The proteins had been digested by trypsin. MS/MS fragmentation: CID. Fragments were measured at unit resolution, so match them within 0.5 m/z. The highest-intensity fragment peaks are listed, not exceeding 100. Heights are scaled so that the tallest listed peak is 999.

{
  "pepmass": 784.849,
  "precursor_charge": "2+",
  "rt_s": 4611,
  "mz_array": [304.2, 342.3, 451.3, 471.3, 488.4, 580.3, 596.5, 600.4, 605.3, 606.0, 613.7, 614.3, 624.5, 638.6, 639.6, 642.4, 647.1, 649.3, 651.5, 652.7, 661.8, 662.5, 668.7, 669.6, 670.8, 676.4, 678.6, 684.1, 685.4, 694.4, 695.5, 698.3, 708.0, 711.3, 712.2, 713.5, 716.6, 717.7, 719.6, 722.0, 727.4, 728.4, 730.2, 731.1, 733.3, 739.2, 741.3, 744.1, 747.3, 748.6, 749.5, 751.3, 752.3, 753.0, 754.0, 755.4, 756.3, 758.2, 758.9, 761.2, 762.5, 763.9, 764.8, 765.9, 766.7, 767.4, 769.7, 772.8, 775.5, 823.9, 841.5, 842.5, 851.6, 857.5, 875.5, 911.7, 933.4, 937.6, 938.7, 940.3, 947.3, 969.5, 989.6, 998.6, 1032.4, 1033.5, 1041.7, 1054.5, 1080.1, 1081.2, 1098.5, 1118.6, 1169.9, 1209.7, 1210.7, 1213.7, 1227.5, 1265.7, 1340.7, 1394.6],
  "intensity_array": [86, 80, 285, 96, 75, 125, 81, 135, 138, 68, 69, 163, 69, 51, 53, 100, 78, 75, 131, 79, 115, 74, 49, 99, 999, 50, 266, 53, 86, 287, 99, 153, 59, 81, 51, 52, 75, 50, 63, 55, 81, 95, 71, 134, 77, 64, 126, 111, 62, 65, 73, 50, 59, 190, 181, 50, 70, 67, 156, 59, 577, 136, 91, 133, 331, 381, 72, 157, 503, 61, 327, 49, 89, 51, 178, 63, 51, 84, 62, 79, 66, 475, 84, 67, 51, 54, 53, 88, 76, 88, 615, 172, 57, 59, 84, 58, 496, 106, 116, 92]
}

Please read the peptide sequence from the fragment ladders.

From precursor m/z 784.849 and charge 2+, the neutral mass comes to 1567.683 Da.

For the y series, read from the C-terminus and start from water plus a proton (19.018):
y2 304.2: +285.2 = a gap that fits E + R, or V + W (order open)
y3 451.3: +147.1 = F
y4 580.3: +129.0 = E
y5 694.4: +114.1 = N
y6 841.5: +147.1 = perhaps F, or M(+15.99)
y7 969.5: +128.0 = K/Q
y8 1098.5: +129.0 = E
y9 1227.5: +129.0 = E
y10 1340.7: +113.2 = L/I
Last y ion to whole peptide (MH+): 228.0 = a gap that fits D + L/I, or E + V, or M + P, or N + N (order open)

b fragments, read from the N-terminus, starting with one proton (1.007):
b 342.3: +341.3 = an open gap
b 471.3: +129.0 = E
b 600.4: +129.1 = E
b 728.4: +128.0 = K/Q
b 875.5: +147.1 = perhaps F, or M(+15.99)
b 989.6: +114.1 = N
b 1118.6: +129.0 = E
b 1265.7: +147.1 = F
b 1394.6: +128.9 = E
From: last b ion; to: whole peptide (MH+ - H2O); difference: 156.1 = R

Putting the steps together: [228.0]LEE(K/Q)[147.1]NEFER. This is not a full sequence. L = Leu or Ile.

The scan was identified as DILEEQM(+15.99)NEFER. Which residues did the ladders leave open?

DI accounts for the 228.0 gap (calc. 228.111).
M(+15.99) accounts for the 147.1 gap (calc. 147.035).
Total: 1567.682 Da calculated, 1567.683 Da from the precursor.

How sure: 99%
Peak annotations: 304.2 y2, 342.3 b3, 451.3 y3, 471.3 b4, 580.3 y4, 600.4 b5, 614.3 y9²⁺, 670.8 y10²⁺, 676.4 y5-H2O, 694.4 y5, 695.5 y5+i, 727.4 y11²⁺, 728.4 b6, 775.5 precursor-H2O²⁺, 841.5 y6, 842.5 y6+i, 857.5 b7-H2O, 875.5 b7, 969.5 y7, 989.6 b8, 1098.5 y8, 1118.6 b9, 1227.5 y9, 1265.7 b10, 1340.7 y10, 1394.6 b11